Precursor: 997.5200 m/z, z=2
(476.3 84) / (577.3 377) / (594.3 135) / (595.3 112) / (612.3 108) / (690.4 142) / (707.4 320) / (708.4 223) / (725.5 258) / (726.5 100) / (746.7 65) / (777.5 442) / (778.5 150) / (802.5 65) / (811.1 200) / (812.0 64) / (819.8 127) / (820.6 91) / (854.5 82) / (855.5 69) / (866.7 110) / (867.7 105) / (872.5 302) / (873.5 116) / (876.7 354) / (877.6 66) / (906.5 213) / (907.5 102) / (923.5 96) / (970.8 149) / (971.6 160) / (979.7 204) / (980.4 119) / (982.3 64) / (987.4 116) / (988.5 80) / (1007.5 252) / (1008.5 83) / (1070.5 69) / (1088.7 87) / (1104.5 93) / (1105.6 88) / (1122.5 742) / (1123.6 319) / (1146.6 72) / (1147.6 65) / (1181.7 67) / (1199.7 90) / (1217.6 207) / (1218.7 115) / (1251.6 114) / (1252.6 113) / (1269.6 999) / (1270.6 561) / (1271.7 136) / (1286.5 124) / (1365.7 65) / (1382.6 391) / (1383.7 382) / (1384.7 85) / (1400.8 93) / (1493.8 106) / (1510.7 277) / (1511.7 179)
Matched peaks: 476.3 -> y4; 577.3 -> y5; 690.4 -> y6; 777.5 -> y7; 906.5 -> y8; 1007.5 -> y9; 1122.5 -> y10; 1269.6 -> y11; 1382.6 -> y12; 1510.7 -> y13; 819.8 -> y14²⁺; 876.7 -> y15²⁺; 612.3 -> b5; 725.5 -> b6; 872.5 -> b7; 987.4 -> b8; 1088.7 -> b9; 1217.6 -> b10; 1251.6 -> y11-H2O; 1365.7 -> y12-NH3; 594.3 -> b5-H2O; 707.4 -> b6-H2O; 854.5 -> b7-H2O; 1070.5 -> b9-H2O; 726.5 -> b6 isotope; 778.5 -> y7 isotope; 873.5 -> b7 isotope; 907.5 -> y8 isotope; 1008.5 -> y9 isotope; 1123.6 -> y10 isotope; 1218.7 -> b10 isotope; 1270.6 -> y11 isotope; 1383.7 -> y12 isotope; 1511.7 -> y13 isotope
Candidate sequences:
1. EILQQLFDTESITDTLK - firm, 99%
Molecular formula: C88H144N20O32
Calculated mass: 1993.0256 Da
Precursor mass error: -0.1 ppm
Precursor neutral mass: 1993.025 Da
Order taken from the database: E1-I2, D14-K17

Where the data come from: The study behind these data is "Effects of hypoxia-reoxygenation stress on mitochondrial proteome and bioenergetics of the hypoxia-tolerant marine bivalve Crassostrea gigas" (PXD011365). The sample material stems from Magallana gigas. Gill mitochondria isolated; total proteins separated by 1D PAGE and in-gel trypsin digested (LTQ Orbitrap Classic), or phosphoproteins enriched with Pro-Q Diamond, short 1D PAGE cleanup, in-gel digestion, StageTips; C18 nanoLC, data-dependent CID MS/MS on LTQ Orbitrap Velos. Recorded for this sample: material: gill mitochondria; extract: phosphoprotein-enriched mitochondrial proteins. Digested with trypsin. Low-resolution MS/MS; allow 0.5 m/z on fragment masses.